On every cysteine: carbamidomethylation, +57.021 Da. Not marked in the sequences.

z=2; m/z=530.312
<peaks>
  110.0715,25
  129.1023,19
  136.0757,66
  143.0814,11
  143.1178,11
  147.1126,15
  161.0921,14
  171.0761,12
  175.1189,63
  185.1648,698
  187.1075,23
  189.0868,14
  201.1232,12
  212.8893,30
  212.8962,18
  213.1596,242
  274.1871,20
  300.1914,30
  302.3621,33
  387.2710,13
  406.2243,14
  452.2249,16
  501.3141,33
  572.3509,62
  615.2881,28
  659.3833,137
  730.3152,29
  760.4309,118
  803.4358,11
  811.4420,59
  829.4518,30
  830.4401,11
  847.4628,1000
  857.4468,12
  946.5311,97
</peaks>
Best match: IVSTSANIVR, 0.99
Calculated monoisotopic mass: 1058.6084 Da
Cleavages seen: 9 of 9
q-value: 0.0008
Precursor neutral mass: 1058.609 Da
Order not fixed by the main ion series: none
What each peak is:
  175.12 y1
  274.19 y2
  387.27 y3
  501.31 y4
  572.35 y5
  659.38 y6
  760.43 y7
  847.46 y8
  946.53 y9
  213.16 b2
  300.19 b3
  829.45 y8-H2O
  830.44 y8-NH3
  185.16 a2
  161.09 internal ST-CO
  171.08 internal ST-H2O
  187.11 internal VS
  189.09 internal ST

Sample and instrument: The material is from Legionella pneumophila. Enzyme: trypsin. These are HCD spectra acquired on Q Exactive.